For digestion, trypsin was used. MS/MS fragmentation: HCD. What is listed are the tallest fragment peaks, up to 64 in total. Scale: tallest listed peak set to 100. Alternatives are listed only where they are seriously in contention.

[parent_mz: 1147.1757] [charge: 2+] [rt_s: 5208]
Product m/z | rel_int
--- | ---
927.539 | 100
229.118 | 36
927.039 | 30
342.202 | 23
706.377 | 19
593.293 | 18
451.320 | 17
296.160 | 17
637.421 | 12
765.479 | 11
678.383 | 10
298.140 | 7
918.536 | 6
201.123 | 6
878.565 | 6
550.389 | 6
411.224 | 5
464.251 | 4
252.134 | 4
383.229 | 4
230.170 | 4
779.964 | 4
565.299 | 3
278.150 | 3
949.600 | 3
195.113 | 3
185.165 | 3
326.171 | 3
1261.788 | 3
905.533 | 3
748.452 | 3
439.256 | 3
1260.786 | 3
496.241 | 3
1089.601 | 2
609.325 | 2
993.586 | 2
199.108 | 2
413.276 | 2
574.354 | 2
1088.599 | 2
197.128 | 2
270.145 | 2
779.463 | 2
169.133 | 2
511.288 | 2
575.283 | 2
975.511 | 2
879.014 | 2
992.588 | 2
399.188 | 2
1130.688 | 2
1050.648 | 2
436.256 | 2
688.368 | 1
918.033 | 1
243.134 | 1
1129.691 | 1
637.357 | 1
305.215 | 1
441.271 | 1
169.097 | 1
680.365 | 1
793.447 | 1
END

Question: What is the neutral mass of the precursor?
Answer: 2292.337 Da, which is the difference m/z − 1.00728 multiplied by 2.

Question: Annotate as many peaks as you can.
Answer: a2 201.12, b2 229.12, internal TPA-H2O 252.13, internal TPA 270.15, internal PPT-H2O 278.15, internal PPT 296.16, internal PAE 298.14, cleaved tag 305.22, b3 342.20, internal IPTA 383.23, internal TPAE 399.19, internal PAEI 411.22, a4 413.28, internal ELVP 439.26, b4 441.27, y1 451.32, internal PPTPA 464.25, internal PTPAE 496.24, internal PTAIQ 511.29, y2 550.39, internal PPTPAE 593.29, internal PTPAEI 609.33, y3 637.42, y4-NH3 748.45, y4 765.48, y12++ 779.46, y12++ 13C 779.96, y5 878.57, y15-H2O++ 918.03, y15++ 927.04, y6 949.60, y7 1050.65, y8-H2O 1129.69, y8-H2O 13C 1130.69, y9 1260.79, y9 13C 1261.79

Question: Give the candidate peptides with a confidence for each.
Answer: VELVPPTPAEIPTAIQSVK[TMTpro]
Match probability: 0.99
Runners-up: none found

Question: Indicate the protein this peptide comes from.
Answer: ATP synthase F(0) complex subunit g, mitochondrial (Atp5mg, Q9CPQ8, Mus musculus), residues 36 to 54.